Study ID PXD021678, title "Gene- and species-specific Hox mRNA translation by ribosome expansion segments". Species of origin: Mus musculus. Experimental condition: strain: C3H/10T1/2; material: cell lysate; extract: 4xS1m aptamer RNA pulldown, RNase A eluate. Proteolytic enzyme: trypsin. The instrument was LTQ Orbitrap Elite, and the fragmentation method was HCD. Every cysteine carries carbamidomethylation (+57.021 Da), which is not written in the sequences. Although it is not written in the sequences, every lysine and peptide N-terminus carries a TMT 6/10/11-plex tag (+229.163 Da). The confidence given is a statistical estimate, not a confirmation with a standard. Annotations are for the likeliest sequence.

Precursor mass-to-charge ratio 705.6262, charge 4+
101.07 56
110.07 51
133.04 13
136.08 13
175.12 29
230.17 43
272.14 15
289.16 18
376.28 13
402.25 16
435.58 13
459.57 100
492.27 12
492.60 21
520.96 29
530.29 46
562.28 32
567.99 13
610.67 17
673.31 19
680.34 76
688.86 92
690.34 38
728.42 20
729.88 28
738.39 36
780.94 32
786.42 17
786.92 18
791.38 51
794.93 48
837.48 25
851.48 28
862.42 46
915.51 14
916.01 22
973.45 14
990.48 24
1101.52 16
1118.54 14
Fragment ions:
101.07  imm(Q)
133.04  imm(C(cam))
136.08  imm(Y)
175.12  y1
230.17  whole tag
272.14  y2-NH3
289.16  y2
402.25  y3
459.57  b9+++
492.60  b10+++
530.29  b11+++
562.28  y4
567.99  b12+++
610.67  b13+++
673.31  y5-NH3
680.34  b9-NH3++
688.86  b9++
690.34  y5
729.88  b10-NH3++
738.39  b10++
786.42  b11-NH3++
786.92  b11-NH3++ isotope
791.38  y6
794.93  b11++
851.48  b12++
862.42  y7
915.51  b13++
916.01  b13++ isotope
973.45  y8-NH3
990.48  y8
1101.52  y9-NH3
1118.54  y9
Sequence: QRNYAGRWDVLIQQATQCLNR, probability 99%
Molecular formula: C118[13C]4H196N39[15N]O35S
Explained intensity: 84%
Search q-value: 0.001
Observed mass: 2818.476 Da